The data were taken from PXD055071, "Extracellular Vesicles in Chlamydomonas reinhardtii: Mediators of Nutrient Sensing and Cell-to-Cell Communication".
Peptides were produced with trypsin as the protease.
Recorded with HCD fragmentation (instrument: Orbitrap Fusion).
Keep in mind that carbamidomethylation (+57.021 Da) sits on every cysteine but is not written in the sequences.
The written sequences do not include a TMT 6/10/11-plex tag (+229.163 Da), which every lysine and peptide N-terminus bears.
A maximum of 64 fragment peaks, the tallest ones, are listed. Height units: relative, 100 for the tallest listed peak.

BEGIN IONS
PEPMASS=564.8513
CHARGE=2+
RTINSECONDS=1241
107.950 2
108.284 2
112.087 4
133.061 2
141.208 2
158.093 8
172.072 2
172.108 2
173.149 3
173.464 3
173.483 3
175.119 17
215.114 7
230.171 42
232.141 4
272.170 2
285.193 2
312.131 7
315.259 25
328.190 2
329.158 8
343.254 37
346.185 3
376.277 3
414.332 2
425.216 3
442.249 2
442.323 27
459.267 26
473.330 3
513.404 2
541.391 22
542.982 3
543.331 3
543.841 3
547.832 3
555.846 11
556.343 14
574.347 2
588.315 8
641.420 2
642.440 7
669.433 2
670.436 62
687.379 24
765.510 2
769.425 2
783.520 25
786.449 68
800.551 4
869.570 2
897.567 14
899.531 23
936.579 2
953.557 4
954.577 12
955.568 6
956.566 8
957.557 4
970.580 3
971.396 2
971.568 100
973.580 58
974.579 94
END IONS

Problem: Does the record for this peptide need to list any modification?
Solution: No, there is none to report.

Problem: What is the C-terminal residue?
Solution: The residue is arginine (R).

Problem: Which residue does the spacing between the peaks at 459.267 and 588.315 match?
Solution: The two peaks differ by 129.048; this matches glutamate (E), residue mass 129.043.

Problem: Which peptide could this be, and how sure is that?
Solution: IVVELNGR
Conf.: confident, 99%

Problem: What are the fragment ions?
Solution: 112.09 = imm R-NH3, 158.09 = y1-NH3, 172.07 = NG internal, 175.12 = y1, 215.11 = y2-NH3, 230.17 = cleaved tag, 232.14 = y2, 315.26 = a1, 328.19 = VVE internal, 329.16 = y3-NH3, 343.25 = b1, 346.19 = y3, 414.33 = a2, 442.32 = b2, 459.27 = y4, 513.40 = a3, 541.39 = b3, 555.85 = precursor-H2O 2+, 556.34 = precursor-NH3 2+, 588.32 = y5, 642.44 = a4, 670.44 = b4, 687.38 = y6, 765.51 = b5-H2O, 769.43 = y7-NH3, 783.52 = b5, 786.45 = y7, 869.57 = a6, 897.57 = b6, 936.58 = b7-H2O, 954.58 = b7

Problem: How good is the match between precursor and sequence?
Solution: +1.3 ppm, based on a calculated m/z of 564.8506.

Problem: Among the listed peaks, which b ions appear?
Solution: b1, b2, b3, b4, b5, b6 and b7.

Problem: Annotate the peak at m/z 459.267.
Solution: Ion: y4. m/z: 459.267. Corresponds to the last 4 residues (LNGR), charge 1+.

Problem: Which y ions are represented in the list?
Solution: y1, y2, y3, y4, y5, y6 and y7.